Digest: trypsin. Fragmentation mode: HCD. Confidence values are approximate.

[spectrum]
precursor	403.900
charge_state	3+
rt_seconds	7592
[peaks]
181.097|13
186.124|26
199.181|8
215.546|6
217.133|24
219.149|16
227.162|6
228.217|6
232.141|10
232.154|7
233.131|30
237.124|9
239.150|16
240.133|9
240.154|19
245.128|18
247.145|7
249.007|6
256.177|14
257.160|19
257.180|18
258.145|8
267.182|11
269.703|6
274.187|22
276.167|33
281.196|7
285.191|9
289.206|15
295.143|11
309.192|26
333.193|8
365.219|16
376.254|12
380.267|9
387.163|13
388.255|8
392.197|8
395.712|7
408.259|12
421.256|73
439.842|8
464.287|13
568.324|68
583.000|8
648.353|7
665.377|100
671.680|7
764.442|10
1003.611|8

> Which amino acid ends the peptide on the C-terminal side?
Arginine, i.e. R.

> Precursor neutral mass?
A neutral mass of 1208.678 Da follows from (m/z − 1.00728) × 3.

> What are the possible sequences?
M[Oxidation]LGKVPFFVR
How sure: almost certain, 99%
Other possibilities: none

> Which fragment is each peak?
274.187 y2, 421.256 y3, 568.324 y4, 665.377 y5, 333.193 y5++, 764.442 y6, 256.177 y2-H2O, 257.160 y2-NH3, 648.353 y5-NH3, 233.131 a2, 186.124 int(GK), 217.133 int(PF-CO), 219.149 int(FV-CO), 245.128 int(PF), 247.145 int(FV), 285.191 int(GKV), 295.143 int(FF), 392.197 int(PFF)

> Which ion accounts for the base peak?
You are looking at y5 at m/z 665.377, which corresponds to the last 5 residues (PFFVR), charge 1+.

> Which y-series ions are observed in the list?
y2, y3, y4, y5 and y6.